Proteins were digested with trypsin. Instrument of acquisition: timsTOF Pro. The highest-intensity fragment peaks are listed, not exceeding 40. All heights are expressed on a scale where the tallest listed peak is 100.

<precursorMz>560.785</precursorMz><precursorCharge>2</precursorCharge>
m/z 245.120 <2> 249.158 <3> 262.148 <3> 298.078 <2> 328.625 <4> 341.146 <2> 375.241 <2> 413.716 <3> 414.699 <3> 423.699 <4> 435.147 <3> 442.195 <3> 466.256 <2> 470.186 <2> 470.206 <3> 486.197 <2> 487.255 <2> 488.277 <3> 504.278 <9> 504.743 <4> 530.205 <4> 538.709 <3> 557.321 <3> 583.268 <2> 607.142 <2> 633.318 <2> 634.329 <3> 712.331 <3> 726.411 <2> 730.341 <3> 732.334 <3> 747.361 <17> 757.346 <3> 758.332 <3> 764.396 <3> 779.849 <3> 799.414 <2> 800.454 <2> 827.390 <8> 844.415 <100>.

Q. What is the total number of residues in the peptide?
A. 9 residues long.

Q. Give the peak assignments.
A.
mz,ion
262.148,y2
504.278,y4
633.318,y5
747.361,y6
844.415,y7
245.120,y2-17
487.255,y4-17
730.341,y6-17
827.390,y7-17
249.158,a2
341.146,internal PNE
470.186,internal PNEE
583.268,internal PNEEI

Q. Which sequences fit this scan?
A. LYPNEEISR
Assignment confidence: high

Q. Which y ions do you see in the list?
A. y2, y4, y5, y6 and y7.